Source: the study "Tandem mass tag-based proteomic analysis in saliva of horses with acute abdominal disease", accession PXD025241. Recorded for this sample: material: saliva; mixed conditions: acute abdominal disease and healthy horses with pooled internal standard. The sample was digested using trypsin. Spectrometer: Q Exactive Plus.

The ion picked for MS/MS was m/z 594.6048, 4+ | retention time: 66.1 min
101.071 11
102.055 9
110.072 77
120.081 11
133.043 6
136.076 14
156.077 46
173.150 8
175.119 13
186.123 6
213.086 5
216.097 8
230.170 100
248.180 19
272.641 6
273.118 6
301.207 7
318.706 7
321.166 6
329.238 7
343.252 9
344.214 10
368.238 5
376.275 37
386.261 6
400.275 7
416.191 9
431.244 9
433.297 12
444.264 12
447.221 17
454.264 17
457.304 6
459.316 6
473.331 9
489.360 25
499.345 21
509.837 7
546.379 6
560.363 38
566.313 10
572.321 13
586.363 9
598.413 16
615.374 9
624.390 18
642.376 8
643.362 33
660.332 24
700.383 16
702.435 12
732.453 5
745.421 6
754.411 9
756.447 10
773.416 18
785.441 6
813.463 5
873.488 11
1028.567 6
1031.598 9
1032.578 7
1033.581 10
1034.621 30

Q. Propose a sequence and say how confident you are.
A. (+229.16)-VNGAATTQGVQTTK(+229.16)PSK(+229.16), 0.99

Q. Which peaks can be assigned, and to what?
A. imm(Q) (101.071), tag ion (230.170), b1 (329.238), y1 (376.275), y4²⁺ (459.316), y5²⁺ (509.837), y3 (560.363), y7²⁺ (624.390), b5 (642.376), y9²⁺ (702.435)

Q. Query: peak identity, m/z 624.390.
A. Peak at m/z 624.390, assigned y7²⁺: the last 7 residues (QTTKPSK), charge 2+.

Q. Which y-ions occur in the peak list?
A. y1, y3, y4, y5, y7 and y9.